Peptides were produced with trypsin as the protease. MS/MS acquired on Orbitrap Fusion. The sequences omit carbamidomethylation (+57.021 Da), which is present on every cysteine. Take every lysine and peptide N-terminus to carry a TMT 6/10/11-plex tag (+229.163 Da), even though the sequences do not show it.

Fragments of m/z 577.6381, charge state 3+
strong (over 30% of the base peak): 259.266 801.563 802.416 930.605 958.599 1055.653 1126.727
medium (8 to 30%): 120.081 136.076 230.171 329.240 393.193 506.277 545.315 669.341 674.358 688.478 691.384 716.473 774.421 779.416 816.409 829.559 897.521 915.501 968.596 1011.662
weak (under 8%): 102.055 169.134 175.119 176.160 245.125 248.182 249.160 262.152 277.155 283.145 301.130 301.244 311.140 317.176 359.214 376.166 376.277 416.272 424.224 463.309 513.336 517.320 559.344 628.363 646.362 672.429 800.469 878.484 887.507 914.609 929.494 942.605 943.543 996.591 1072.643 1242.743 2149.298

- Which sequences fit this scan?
    VSEEQLFYLMSR (prob. 99%)

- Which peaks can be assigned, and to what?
  y1	175.119
y2	262.152
y3	393.193
y4	506.277
y5	669.341
y6	816.409
y7	929.494
b1	329.240
b2	416.272
b3	545.315
b4	674.358
b5	802.416
b6	915.501
y2-NH3	245.125
y3-NH3	376.166
a1	301.244
a3	517.320
a4	646.362
a5	774.421
a6	887.507
internal LFY	424.224
imm. E	102.055
imm. F	120.081
imm. Y	136.076
tag ion	230.171

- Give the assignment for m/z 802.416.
  m/z 802.416 is b5: the first 5 residues (VSEEQ), charge 1+.